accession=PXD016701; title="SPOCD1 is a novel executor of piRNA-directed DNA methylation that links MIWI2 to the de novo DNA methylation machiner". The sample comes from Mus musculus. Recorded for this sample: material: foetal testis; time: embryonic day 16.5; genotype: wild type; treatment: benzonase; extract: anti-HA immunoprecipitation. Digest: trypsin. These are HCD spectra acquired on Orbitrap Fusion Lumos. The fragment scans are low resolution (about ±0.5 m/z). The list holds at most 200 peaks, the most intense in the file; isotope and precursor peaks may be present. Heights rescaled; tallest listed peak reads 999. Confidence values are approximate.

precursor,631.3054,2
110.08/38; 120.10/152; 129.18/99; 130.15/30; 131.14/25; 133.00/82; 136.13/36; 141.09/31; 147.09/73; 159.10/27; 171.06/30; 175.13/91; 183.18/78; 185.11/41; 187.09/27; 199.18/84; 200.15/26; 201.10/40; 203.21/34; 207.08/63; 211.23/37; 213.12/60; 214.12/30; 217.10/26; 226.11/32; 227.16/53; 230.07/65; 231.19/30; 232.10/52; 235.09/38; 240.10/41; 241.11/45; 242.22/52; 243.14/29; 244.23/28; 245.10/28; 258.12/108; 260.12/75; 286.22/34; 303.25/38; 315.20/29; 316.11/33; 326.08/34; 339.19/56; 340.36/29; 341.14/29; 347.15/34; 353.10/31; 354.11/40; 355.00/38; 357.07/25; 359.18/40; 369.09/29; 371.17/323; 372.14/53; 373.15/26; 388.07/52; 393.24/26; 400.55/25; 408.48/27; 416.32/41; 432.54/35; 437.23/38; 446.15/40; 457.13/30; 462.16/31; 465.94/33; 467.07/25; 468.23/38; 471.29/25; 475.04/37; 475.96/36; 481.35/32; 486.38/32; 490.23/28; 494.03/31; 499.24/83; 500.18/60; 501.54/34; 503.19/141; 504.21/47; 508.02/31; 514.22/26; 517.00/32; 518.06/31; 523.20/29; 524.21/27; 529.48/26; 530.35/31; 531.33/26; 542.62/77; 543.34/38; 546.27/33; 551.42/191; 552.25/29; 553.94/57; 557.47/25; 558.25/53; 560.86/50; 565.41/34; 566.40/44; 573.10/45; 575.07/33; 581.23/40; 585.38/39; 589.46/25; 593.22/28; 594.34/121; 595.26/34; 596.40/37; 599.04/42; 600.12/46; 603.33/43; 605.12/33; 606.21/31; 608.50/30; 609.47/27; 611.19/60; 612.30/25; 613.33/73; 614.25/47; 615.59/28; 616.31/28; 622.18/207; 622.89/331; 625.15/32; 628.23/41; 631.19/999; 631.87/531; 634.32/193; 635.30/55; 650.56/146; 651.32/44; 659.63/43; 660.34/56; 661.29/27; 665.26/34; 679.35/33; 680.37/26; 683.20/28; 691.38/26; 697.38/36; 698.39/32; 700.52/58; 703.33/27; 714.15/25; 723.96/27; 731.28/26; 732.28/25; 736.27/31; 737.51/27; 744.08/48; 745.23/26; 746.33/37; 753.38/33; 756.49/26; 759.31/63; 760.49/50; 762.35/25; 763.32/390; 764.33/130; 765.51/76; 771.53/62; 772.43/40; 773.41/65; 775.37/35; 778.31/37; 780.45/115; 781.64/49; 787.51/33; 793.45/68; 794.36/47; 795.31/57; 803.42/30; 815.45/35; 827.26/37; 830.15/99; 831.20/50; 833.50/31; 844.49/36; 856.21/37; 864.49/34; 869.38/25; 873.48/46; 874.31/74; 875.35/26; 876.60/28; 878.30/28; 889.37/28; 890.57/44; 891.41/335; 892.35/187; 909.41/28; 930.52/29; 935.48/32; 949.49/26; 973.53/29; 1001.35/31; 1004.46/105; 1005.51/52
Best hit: C(cam)PLQEMSLQR
Assignment confidence: 99%
Alternatives: -
Modifications: carbamidomethylation on C1 | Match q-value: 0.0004 | Order taken from the database: none
Annotated peaks:
763.32  y6
891.41  y7
371.17  b3
622.18  p-H2O 2+
634.32  y5
551.42  y9 2+
892.35  y7 13C
503.19  y4
764.33  y6 13C
258.12  b2
1004.46  y8
175.13  y1
499.24  b4
133.00  a1
230.07  a2
759.31  b6
611.19  b5-NH3
635.30  y5 13C
372.14  b3 13C
1005.51  y8 13C
504.21  y4 13C
628.23  b5
416.32  y3
240.10  b2-H2O
303.25  y2
353.10  b3-H2O
616.31  y5-H2O
471.29  a4
612.30  b5-NH3 13C